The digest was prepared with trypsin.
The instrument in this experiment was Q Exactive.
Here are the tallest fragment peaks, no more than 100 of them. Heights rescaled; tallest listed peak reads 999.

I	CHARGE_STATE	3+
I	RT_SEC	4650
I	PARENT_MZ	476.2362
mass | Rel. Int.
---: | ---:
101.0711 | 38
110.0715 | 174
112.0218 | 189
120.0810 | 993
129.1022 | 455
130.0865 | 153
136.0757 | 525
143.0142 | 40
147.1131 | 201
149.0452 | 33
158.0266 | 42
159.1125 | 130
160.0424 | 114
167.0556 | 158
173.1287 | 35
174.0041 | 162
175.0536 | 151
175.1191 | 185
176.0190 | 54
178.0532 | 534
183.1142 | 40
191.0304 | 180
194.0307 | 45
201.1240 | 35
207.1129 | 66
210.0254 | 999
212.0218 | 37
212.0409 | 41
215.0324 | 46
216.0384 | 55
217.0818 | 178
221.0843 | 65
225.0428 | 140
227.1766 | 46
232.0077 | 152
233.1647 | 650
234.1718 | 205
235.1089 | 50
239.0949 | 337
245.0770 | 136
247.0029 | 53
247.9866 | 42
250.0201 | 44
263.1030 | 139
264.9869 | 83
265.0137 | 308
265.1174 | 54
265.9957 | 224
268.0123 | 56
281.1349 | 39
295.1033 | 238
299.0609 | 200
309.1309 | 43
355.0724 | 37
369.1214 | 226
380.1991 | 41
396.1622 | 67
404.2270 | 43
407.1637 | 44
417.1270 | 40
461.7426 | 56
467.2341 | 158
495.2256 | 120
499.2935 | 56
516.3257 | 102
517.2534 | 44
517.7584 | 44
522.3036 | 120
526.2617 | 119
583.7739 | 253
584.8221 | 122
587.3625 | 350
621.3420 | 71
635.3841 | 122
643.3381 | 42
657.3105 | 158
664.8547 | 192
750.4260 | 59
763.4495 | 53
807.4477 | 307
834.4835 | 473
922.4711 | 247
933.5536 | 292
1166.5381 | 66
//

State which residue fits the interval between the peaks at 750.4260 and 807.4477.
Spacing 57.0217 -> glycine (G), residue mass 57.0215.

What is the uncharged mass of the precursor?
1425.687 Da. Working: subtract the proton mass 1.00728 from the m/z, then multiply by 3.

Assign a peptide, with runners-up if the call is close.
LFDEDGYANVRK 99%

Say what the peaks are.
120.0810 is imm F; 129.1022 is y1-H2O; 130.0865 is y1-NH3; 136.0757 is imm Y; 147.1131 is y1; 233.1647 is a2; 404.2270 is y7²⁺; 417.1270 is internal DEDG; 461.7426 is y8²⁺; 499.2935 is y4-NH3; 516.3257 is y4; 517.2534 is y9-H2O²⁺; 517.7584 is y9-H2O²⁺+i; 526.2617 is y9²⁺; 583.7739 is y10²⁺; 587.3625 is y5; 657.3105 is y11²⁺; 750.4260 is y6; 807.4477 is y7; 922.4711 is y8; 1166.5381 is y10

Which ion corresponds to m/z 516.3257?
m/z 516.3257: y4, the last 4 residues (NVRK), charge 1+.

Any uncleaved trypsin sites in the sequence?
1 in total, after R11.

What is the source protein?
Translocon-associated protein subunit delta (Tapdelta, Q7KLX3), residues 99 to 110.

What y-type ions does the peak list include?
y1, y4, y5, y6, y7, y8, y9, y10 and y11.